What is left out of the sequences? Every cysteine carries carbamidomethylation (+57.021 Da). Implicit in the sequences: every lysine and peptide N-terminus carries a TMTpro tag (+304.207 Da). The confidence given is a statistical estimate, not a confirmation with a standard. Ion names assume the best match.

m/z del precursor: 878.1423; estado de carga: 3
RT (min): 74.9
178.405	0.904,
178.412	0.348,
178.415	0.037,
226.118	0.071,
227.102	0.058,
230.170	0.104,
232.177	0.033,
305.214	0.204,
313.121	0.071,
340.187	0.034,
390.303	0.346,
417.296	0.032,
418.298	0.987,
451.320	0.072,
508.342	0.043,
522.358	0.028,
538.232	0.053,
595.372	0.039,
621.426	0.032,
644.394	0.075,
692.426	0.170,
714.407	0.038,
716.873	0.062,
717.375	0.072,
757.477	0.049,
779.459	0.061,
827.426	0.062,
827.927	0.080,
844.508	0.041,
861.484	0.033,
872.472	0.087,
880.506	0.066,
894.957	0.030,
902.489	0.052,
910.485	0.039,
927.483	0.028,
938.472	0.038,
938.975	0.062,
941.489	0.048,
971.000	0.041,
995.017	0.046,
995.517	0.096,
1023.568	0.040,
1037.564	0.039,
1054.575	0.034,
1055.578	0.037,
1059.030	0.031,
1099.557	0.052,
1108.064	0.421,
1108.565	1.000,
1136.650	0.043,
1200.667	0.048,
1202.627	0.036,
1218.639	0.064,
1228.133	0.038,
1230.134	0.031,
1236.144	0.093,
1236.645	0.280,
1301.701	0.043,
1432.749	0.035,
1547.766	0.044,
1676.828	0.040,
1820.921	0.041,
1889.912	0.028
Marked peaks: -
Sequence: unassigned

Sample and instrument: The origin of the sample is Homo sapiens. Digestion: trypsin. Instrument = Orbitrap Fusion Lumos; fragmentation = HCD.